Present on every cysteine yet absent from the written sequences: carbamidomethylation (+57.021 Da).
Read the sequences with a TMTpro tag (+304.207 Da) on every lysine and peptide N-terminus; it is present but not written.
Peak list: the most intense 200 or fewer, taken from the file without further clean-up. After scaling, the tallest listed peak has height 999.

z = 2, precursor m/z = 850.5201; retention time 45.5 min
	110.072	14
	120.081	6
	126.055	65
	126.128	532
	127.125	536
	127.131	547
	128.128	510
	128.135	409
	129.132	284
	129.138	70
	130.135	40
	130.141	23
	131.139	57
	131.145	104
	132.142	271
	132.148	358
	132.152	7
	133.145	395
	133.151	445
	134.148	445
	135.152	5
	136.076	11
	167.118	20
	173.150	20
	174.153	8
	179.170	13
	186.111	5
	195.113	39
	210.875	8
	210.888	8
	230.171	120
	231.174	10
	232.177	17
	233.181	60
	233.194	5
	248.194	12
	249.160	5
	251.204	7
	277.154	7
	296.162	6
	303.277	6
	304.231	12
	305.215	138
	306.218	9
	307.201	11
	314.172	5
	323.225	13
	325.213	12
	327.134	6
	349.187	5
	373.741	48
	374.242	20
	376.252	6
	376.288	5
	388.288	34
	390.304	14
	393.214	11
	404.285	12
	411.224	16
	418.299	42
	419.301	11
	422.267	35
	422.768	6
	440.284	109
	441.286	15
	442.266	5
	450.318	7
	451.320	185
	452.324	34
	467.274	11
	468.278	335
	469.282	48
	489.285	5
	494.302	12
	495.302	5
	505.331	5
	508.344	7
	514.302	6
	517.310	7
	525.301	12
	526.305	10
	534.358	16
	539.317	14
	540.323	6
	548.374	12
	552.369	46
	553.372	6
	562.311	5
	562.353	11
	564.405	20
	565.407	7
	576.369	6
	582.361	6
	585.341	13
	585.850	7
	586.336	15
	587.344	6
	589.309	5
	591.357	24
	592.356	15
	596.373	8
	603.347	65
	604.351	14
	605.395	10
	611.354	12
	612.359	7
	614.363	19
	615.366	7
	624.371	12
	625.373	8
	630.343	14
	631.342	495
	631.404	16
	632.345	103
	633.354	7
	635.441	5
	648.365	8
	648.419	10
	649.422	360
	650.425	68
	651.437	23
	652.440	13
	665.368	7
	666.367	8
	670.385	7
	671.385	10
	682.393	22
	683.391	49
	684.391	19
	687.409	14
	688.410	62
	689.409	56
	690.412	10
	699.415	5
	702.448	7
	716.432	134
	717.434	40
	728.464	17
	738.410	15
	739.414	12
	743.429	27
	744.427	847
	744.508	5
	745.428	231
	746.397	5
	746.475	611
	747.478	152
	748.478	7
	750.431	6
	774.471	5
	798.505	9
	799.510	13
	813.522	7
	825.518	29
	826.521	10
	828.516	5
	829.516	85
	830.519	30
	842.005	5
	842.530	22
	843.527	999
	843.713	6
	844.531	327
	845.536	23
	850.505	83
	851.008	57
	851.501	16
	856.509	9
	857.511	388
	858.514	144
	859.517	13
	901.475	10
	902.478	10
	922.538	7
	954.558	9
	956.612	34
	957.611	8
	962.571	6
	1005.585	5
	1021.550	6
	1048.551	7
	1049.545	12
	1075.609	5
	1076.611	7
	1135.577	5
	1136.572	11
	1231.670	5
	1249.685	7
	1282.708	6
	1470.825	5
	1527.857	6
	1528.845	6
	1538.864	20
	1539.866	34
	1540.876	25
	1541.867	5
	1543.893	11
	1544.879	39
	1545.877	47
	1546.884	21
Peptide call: YYLIPPPTK - firm
Chemical formula: C71[13C]14H132N12[15N]4O19 | Theoretical neutral mass: 1699.0206 Da | Mass error: +3.0 ppm | Bond coverage: 8 of 8 | Protein's organism: Homo sapiens | Neutral mass: 1699.026 Da | Termini: one end was not made by the enzyme | Stretches of unproven order: none
Peak labels: 451.320: y1, 552.369: y2, 649.422: y3, 746.475: y4, 373.741: y4^2+, 843.527: y5, 422.267: y5^2+, 956.612: y6, 468.278: b1, 631.342: b2, 744.427: b3, 857.511: b4, 954.558: b5, 534.358: y2-H2O, 728.464: y4-H2O, 825.518: y5-H2O, 440.284: a1, 603.347: a2, 716.432: a3, 829.516: a4, 842.005: parent-NH3^2+, 167.118: int PP-CO, 195.113: int PP, 249.160: int YL-CO, 277.154: int YL, 296.162: int PPT, 393.214: int PPPT, 136.076: imm Y, 305.215: intact tag, 126.128: reporter ion, 127.125: reporter ion, 127.131: reporter ion, 128.128: reporter ion, 128.135: reporter ion, 129.132: reporter ion, 129.138: reporter ion, 130.135: reporter ion, 130.141: reporter ion, 131.139: reporter ion, 131.145: reporter ion, 132.142: reporter ion, 132.148: reporter ion, 132.152: reporter ion, 133.145: reporter ion, 133.151: reporter ion, 134.148: reporter ion, 135.152: reporter ion, 306.218: intact tag isotope, 374.242: y4^2+ isotope, 422.768: y5^2+ isotope, 441.286: a1 isotope, 452.324: y1 isotope, 469.282: b1 isotope, 553.372: y2 isotope, 604.351: a2 isotope, 632.345: b2 isotope, 633.354: b2 2nd isotope, 650.425: y3 isotope, 717.434: a3 isotope, 745.428: b3 isotope, 747.478: y4 isotope, 748.478: y4 2nd isotope, 826.521: y5-H2O isotope, 830.519: a4 isotope, 844.531: y5 isotope, 845.536: y5 2nd isotope, 858.514: b4 isotope, 859.517: b4 2nd isotope, 957.611: y6 isotope

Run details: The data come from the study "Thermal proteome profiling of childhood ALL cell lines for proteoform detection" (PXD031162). organism=Homo sapiens. Digestion was done with trypsin. Mass spectrometer Q Exactive HF, fragmentation HCD.